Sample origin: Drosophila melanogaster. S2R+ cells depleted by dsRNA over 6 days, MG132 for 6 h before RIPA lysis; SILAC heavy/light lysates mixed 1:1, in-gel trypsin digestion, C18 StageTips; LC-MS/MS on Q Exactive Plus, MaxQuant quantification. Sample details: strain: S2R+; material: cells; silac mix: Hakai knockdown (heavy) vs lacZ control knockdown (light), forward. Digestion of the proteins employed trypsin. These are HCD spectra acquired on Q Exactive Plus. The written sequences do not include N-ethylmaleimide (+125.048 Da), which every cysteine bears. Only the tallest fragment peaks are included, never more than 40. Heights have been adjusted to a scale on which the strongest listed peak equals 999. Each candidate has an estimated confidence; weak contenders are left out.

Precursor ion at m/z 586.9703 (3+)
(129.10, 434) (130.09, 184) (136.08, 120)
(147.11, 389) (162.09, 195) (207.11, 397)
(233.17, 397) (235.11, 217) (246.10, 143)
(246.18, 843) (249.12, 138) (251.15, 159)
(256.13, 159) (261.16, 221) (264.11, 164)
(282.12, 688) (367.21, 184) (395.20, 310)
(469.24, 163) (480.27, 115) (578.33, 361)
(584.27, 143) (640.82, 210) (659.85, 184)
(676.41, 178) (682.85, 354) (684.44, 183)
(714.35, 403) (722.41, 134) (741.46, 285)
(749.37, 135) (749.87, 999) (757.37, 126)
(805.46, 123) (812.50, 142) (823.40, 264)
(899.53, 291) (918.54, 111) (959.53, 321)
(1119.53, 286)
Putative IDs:
- GSHLPFNFHFITDVK (prob. 90%)
Modified residues: none
Chemical formula: C84H119N21O21
Precursor error: +0.1 ppm
Share of listed intensity explained: 38%
Cleavages seen: 5 of 14
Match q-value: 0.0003
Observed mass: 1757.889 Da
Order taken from the database: G1-H3, P5-H9, F10-D13
Assigned peaks:
y2: 246.18
b3: 282.12
y1-H2O: 129.10
y1: 147.11
y11^2: 682.85
b4: 395.20
b11-NH3^2: 640.82
y1-NH3: 130.09
a4: 367.21
b3-H2O: 264.11
b10-NH3^2: 584.27
y6: 722.41
b13^2: 757.37